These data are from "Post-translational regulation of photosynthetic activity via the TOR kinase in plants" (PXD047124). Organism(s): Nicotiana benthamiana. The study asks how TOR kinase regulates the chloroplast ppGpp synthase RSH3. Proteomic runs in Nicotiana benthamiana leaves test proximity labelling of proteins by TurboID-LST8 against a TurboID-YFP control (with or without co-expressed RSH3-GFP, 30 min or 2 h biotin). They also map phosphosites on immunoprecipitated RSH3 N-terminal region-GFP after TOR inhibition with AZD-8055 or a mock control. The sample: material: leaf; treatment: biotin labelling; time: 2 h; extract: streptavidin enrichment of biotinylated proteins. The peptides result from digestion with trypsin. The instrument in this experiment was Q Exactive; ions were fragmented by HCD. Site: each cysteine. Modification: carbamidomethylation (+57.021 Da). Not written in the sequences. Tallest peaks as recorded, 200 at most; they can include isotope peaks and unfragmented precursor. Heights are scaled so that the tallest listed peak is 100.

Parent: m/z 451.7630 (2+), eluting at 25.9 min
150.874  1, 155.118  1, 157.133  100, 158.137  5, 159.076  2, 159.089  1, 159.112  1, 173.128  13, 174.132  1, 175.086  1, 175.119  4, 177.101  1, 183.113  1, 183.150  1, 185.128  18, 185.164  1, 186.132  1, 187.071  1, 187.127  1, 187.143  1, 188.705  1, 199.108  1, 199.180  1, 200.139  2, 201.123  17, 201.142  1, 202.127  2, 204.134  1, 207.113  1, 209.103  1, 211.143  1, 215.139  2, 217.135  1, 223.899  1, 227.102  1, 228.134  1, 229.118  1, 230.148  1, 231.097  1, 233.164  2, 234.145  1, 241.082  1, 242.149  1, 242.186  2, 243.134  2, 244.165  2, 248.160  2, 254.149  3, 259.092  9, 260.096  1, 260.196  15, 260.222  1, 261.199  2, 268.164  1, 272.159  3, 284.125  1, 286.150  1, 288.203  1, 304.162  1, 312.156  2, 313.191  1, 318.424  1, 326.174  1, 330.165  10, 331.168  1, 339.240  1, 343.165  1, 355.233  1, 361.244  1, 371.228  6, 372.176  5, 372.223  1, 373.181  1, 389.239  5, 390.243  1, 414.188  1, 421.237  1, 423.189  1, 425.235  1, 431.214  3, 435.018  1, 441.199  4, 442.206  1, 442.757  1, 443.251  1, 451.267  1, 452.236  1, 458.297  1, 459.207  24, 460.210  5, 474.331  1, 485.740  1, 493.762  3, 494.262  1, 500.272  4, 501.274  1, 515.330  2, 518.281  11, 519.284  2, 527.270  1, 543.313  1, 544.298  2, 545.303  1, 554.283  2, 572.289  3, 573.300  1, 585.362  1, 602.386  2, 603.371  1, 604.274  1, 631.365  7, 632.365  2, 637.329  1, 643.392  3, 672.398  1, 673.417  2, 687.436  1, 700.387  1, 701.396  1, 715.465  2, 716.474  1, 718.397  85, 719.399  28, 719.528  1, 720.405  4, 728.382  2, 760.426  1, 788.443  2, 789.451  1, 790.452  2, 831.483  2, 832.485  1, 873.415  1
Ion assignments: a2 = 157.13 | a2 iso1 = 158.14 | int IS-CO = 173.13 | int IS-CO iso1 = 174.13 | int IS-H2O = 183.11 | b2 = 185.13 | b2 iso1 = 186.13 | int IS = 201.12 | int IS iso1 = 202.13 | int LE-CO = 215.14 | int EE-CO = 231.10 | int EE-H2O = 241.08 | y2-H2O = 242.19 | int LE = 243.13 | a3 = 244.17 | b3-H2O = 254.15 | int EE = 259.09 | int EE iso1 = 260.10 | y2 = 260.20 | y2 iso1 = 261.20 | b3 = 272.16 | int SLE-H2O = 312.16 | int SLE = 330.17 | int SLE iso1 = 331.17 | y3-H2O = 371.23 | int LEE = 372.18 | int LEE iso1 = 373.18 | y3 = 389.24 | y3 iso1 = 390.24 | precursor-H2O^2+ = 442.76 | precursor-NH3^2+ = 443.25 | int SLEE = 459.21 | int SLEE iso1 = 460.21 | y4-H2O = 500.27 | y4-H2O iso1 = 501.27 | y4 = 518.28 | y4 iso1 = 519.28 | y5 = 631.37 | y5 iso1 = 632.37 | y6-H2O = 700.39 | y6-H2O iso1 = 701.40 | y6 = 718.40 | y6 iso1 = 719.40 | y6 iso2 = 720.41 | y7 = 831.48 | y7 iso1 = 832.49
Hits:
#1 AISLEEIK, probability 99%
Elemental formula: C40H71N9O14; Calculated monoisotopic mass: 901.5120 Da; Error: -0.7 ppm; Explained intensity: 80%; Cleavages seen: 6 of 7